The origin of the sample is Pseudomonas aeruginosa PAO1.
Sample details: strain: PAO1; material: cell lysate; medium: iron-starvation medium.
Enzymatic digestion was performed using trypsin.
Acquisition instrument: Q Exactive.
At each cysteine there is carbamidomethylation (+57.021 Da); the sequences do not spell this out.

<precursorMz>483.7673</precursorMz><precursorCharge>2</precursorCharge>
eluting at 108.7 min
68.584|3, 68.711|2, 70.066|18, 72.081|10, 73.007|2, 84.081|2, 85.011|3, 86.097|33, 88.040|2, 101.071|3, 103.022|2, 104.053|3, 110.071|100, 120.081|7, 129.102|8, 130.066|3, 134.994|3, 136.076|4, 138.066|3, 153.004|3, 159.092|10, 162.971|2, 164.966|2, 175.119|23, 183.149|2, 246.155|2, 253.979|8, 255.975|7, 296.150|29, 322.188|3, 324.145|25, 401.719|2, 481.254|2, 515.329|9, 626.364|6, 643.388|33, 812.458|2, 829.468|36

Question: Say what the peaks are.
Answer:
86.097 immonium L/I
101.071 immonium Q
110.071 immonium H
159.092 immonium W
175.119 y1
296.150 a2
324.145 b2
515.329 y4
626.364 y5-NH3
643.388 y5
829.468 y6

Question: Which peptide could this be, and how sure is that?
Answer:
* HWQNLLR - 99%

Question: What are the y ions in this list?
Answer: y1, y4, y5 and y6.

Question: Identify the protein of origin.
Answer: Probable non-ribosomal peptide synthetase (PA2402, Q9I179), residues 466 to 472 (not unique: other genes encoding it, 1).